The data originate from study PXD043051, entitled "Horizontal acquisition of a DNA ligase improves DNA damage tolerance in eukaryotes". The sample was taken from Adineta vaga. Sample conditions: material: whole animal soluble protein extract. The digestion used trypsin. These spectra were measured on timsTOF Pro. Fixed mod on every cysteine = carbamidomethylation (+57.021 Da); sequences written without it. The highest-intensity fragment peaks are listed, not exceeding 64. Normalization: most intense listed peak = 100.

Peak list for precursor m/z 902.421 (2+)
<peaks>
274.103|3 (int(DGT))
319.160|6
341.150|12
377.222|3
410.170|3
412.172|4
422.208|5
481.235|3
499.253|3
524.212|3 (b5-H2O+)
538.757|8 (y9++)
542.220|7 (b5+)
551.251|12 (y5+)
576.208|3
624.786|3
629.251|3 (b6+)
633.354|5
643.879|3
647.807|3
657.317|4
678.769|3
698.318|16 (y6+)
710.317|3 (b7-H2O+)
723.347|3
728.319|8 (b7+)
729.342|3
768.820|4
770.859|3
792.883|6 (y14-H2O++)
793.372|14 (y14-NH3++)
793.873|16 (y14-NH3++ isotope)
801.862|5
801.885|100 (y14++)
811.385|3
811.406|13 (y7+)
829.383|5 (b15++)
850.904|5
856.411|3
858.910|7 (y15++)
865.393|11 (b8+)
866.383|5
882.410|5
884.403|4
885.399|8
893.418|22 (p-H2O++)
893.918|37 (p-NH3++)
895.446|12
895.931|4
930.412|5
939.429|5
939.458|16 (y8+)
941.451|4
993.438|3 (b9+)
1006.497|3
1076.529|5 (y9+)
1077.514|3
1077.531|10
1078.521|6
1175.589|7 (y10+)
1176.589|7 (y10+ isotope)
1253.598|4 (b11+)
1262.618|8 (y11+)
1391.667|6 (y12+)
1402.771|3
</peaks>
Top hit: SNPNESVHQLFMDGTK
Estimated probability: 0.99
Modified residues: none | Elemental formula: C76H118N22O27S | Bonds covered: 11 of 15 | Observed mass: 1802.827 Da